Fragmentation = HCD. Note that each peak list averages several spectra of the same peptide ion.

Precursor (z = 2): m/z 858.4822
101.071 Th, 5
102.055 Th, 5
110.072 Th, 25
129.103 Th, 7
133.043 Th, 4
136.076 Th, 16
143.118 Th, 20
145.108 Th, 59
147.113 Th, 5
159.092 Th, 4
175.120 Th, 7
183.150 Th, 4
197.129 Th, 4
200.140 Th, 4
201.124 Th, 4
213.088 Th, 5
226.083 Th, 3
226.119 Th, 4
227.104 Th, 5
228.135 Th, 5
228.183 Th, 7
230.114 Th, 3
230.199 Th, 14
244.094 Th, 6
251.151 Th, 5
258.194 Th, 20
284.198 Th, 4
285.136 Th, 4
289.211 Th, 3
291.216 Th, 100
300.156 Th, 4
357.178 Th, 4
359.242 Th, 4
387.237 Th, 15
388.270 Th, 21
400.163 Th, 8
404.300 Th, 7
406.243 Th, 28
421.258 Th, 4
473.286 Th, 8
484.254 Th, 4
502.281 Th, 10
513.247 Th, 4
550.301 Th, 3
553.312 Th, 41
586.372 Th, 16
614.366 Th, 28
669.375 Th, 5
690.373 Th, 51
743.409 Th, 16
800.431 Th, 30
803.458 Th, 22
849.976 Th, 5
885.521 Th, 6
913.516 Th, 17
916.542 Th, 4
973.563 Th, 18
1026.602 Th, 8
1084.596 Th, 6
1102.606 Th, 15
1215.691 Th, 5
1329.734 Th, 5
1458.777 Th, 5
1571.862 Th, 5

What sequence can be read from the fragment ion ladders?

Precursor at m/z 858.4822 and 2+, hence neutral mass 1714.950 Da.

y series read C-terminus first; origin at water plus a proton (19.018):
y1 291.216: +272.198 = K(+144.10)
y2 406.243: +115.027 = D
y3 553.312: +147.069 = F
y4 690.373: +137.061 = H
y5 803.458: +113.085 = L/I
y6 916.542: +113.084 = L/I
y7 973.563: +57.021 = G
y8 1102.606: +129.043 = E
y9 1215.691: +113.085 = L/I
y10 1329.734: +114.043 = N
y11 1458.777: +129.043 = E
Last y ion to MH+: 257.18 = L/I with the terminal +144.10

Starting from a proton (1.007), the b series reads from the N-terminus:
b1 258.194: +257.187 = L/I with the terminal +144.10
b2 387.237: +129.043 = E
b4 614.366: +227.129 = a gap that may be A + R, or L/I + N, or Q + V (this step gives no order)
b5 743.409: +129.043 = E
b6 800.431: +57.022 = G
b7 913.516: +113.085 = L/I
b8 1026.602: +113.086 = L/I

The peptide assignment is (+144.10)-IENIEGIIHFDK(+144.10), for which the calculated mass is 1714.950 Da. The mass differences alone cannot distinguish L from I.

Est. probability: 99%
Marked peaks: [(291.216, "y(1)"), (406.243, "y(2)"), (553.312, "y(3)"), (690.373, "y(4)"), (803.458, "y(5)"), (916.542, "y(6)"), (973.563, "y(7)"), (1102.606, "y(8)"), (1215.691, "y(9)"), (1329.734, "y(10)"), (1458.777, "y(11)"), (258.194, "b(1)"), (387.237, "b(2)"), (614.366, "b(4)"), (743.409, "b(5)"), (800.431, "b(6)"), (913.516, "b(7)"), (1026.602, "b(8)"), (1084.596, "y(8)-H2O"), (484.254, "b(3)-NH3"), (230.199, "a(1)"), (359.242, "a(2)"), (473.286, "a(3)"), (586.372, "a(4)"), (885.521, "a(7)"), (849.976, "p-NH3^2+"), (200.140, "int NI-CO"), (226.083, "int EN-H2O"), (228.135, "int NI"), (244.094, "int EN"), (251.151, "int IH"), (284.198, "int GII"), (285.136, "int HF"), (300.156, "int IEG"), (357.178, "int ENI"), (400.163, "int HFD"), (421.258, "int GIIH"), (513.247, "int IHFD"), (102.055, "E immonium"), (110.072, "H immonium"), (145.108, "cleaved tag")]